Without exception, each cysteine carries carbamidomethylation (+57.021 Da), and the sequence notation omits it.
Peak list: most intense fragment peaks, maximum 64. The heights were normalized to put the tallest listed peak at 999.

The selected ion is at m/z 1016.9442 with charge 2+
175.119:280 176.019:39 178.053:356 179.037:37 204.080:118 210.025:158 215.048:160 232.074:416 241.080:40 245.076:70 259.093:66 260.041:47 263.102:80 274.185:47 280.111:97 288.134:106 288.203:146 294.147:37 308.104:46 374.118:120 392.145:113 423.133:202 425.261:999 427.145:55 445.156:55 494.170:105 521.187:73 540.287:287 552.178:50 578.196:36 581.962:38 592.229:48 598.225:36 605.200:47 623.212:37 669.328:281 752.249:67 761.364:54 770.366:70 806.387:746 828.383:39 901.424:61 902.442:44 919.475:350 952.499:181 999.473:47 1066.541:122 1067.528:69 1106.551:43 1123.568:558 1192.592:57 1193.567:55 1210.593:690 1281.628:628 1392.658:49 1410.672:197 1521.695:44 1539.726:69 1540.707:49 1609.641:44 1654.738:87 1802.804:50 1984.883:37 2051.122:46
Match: ACFDEEASGFIHEDHLR
Match confidence: secure, 99%
Mods: only the fixed ones | Formula: C87H125N25O30S | Theoretical neutral mass: 2031.8745 Da | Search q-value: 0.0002 | Protein match: Myosin regulatory light polypeptide 9 (Myl9, Q9CQ19) | Protein positions: 108-124 | Organism: Mus musculus | Observed mass: 2031.874 Da | Order not fixed by the main ion series: A1-C2
Identified fragments: 175.119 (y1) | 288.203 (y2) | 425.261 (y3) | 540.287 (y4) | 669.328 (y5) | 806.387 (y6) | 919.475 (y7) | 1066.541 (y8) | 1123.568 (y9) | 1210.593 (y10) | 1281.628 (y11) | 1410.672 (y12) | 1539.726 (y13) | 770.366 (y13²⁺) | 1654.738 (y14) | 232.074 (b2) | 494.170 (b4) | 623.212 (b5) | 752.249 (b6) | 902.442 (y7-NH3) | 1106.551 (y9-NH3) | 1192.592 (y10-H2O) | 1193.567 (y10-NH3) | 1392.658 (y12-H2O) | 1521.695 (y13-H2O) | 761.364 (y13-H2O²⁺) | 605.200 (b5-H2O) | 204.080 (a2) | 241.080 (internal EE-H2O) | 245.076 (internal DE) | 259.093 (internal EE) | 263.102 (internal FD) | 280.111 (internal CF-CO) | 308.104 (internal CF) | 374.118 (internal DEE) | 392.145 (internal FDE) | 423.133 (internal CFD) | 445.156 (internal DEEA) | 521.187 (internal FDEE) | 552.178 (internal CFDE)

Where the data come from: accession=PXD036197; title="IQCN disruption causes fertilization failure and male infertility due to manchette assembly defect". In terms of species, the sample is from Mus musculus. Experimental condition: strain: C57BL/6J; material: testis; time: 8 weeks of age; extract: calmodulin immunoprecipitation eluate. The protease used was trypsin. MS/MS acquired on Q Exactive HF. Charge deconvolution was applied to those fragments whose charge was readable.